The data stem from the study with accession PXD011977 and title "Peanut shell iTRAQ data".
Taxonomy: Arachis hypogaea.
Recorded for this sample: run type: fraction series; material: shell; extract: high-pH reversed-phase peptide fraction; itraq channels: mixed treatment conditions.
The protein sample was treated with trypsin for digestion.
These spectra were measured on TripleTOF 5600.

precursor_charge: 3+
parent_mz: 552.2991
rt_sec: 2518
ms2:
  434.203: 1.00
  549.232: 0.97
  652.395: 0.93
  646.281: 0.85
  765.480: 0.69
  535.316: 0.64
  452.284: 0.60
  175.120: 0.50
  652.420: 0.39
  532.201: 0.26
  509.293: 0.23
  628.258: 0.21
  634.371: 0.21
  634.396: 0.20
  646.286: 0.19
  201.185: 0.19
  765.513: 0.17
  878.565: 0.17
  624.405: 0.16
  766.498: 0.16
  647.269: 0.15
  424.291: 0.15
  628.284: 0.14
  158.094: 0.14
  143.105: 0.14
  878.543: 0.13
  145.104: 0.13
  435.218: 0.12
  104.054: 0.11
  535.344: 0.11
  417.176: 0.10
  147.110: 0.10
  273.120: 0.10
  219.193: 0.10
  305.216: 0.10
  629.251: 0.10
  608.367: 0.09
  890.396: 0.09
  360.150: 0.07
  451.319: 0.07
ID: [+304.2054]-FTVLLMPN[+0.9840]GSDR
Assignment confidence: very high, 99%
Modifications: an iTRAQ 8-plex tag on the N-terminus and deamidation on N8; Formula: C66[13C]7H119N18[15N]O22S; Calculated mass: 1653.8703 Da; Explained intensity: 74%; Backbone bonds with an ion: 8 of 11; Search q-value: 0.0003; Residues whose order the peaks leave open: T2-V3, G9-D11
Peak identities: {"y(4)": 434.203, "y(5)": 549.232, "b(3)": 652.395, "y(6)": 646.281, "b(4)": 765.480, "b(2)-18": 535.316, "b(1)": 452.284, "y(1)": 175.120, "y(5)-17": 532.201, "y(6)-18": 628.258, "b(3)-18": 634.396, "b(5)": 878.565, "a(3)": 624.405, "a(1)": 424.291, "y(1)-17": 158.094, "Imm-M": 104.054, "y(4)-17": 417.176, "y(2)-17": 273.120, "tag ion": 305.216, "y(6)-17": 629.251, "y(8)": 890.396, "y(3)-17": 360.150}